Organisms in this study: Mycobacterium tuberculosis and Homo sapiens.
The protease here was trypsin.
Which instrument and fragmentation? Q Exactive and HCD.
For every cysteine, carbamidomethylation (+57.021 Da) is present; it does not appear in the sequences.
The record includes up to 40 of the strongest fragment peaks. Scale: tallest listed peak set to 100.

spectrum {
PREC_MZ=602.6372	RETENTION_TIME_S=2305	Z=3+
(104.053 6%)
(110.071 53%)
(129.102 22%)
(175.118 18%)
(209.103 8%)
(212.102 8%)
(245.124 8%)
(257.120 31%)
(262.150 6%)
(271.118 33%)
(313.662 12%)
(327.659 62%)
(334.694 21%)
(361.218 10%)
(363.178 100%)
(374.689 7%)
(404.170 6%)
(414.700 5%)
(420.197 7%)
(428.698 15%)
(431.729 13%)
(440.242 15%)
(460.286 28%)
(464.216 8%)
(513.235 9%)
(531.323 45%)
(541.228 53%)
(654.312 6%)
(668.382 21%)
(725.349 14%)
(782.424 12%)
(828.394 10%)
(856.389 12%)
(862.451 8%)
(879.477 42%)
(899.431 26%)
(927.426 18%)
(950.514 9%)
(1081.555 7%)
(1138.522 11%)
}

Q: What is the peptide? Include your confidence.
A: RSCHLAMAPNHAVVSR
Probability: 99%

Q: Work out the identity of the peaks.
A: 363.178 = b6++; 327.659 = b5++; 110.071 = H immonium; 541.228 = b4+; 531.323 = y5+; 879.477 = y8+; 271.118 = b4++; 460.286 = y4+; 899.431 = a8+; 334.694 = y6++; 668.382 = y6+; 927.426 = b8+; 175.118 = y1+; 428.698 = b7++; 440.242 = y8++; 725.349 = b6+; 431.729 = y8-NH3++; 782.424 = y7+; 856.389 = b7+; 1138.522 = b10+; 828.394 = a7+; 361.218 = y3+; 950.514 = y9+; 513.235 = a4+; 212.102 = int. PN; 464.216 = b8++; 245.124 = y2-NH3+; 862.451 = y8-NH3+; 209.103 = int. HA; 420.197 = int. APNH; 1081.555 = y10+; 262.150 = y2+; 404.170 = b3+; 104.053 = M immonium; 654.312 = b5+

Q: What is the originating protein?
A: Lactotransferrin (LTF, P02788, Homo sapiens), residues 606 to 621.

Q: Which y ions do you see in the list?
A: y1, y2, y3, y4, y5, y6, y7, y8, y9 and y10.

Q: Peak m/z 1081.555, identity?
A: m/z 1081.555 corresponds to y10+, i.e. the last 10 residues (MAPNHAVVSR), charge 1+.